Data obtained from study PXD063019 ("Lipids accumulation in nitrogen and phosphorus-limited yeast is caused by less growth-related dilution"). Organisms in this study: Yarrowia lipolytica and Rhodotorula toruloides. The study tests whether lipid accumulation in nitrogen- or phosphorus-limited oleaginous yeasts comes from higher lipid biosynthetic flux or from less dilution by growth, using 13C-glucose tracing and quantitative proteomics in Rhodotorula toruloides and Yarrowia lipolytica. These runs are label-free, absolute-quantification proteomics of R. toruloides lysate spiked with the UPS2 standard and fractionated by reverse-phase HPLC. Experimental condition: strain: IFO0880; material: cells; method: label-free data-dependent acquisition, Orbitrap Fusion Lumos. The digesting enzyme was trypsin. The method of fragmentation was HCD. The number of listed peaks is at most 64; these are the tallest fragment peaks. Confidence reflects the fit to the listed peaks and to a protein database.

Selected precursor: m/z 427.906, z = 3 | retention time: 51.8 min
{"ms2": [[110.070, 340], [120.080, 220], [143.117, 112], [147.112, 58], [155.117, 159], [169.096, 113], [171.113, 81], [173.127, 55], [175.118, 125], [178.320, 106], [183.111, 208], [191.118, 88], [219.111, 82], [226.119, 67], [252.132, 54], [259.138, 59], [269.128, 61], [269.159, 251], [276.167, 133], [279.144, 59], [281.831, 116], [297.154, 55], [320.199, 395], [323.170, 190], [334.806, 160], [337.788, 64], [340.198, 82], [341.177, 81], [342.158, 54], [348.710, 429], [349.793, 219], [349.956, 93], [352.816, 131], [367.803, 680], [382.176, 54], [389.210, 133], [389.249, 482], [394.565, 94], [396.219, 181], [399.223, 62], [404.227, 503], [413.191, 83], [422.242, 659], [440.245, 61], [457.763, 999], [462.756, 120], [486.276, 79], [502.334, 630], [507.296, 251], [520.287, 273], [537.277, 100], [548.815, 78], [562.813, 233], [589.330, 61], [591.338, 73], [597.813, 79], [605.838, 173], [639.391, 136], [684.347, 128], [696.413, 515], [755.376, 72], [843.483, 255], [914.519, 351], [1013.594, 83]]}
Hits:
- ANT[-18.0106]VAFGHILTR	probable, 90%
Theoretical neutral mass: 1280.6990 Da | Explained intensity: 66% | Bonds covered: 11 of 11 | Neutral mass: 1280.696 Da | Order not shown by the fragments: none
Annotation:
mz,ion
175.118,y1 +R
276.167,y2 +T
389.249,y3 +L
502.334,y4 +I
639.391,y5 +H
320.199,y5 2+
696.413,y6 +G
348.710,y6 2+
843.483,y7 +F
422.242,y7 2+
914.519,y8 +A
457.763,y8 2+
1013.594,y9 +V
507.296,y9 2+
548.815,y10 2+ +T[-18.0106]
605.838,y11 2+ +N
404.227,y11 3+
269.128,b3 +ANT[-18.0106]
259.138,y2-NH3
340.198,y6-NH3 2+
382.176,b8-NH3 2+
143.117,int. VA-CO
155.117,int. T[-18.0106]V-CO
171.113,int. VA
183.111,int. T[-18.0106]V
191.118,int. AF-CO
219.111,int. AF
279.144,int. NT[-18.0106]V-H2O
297.154,int. NT[-18.0106]V
342.158,int. FGH
413.191,int. AFGH
110.070,immonium H
120.080,immonium F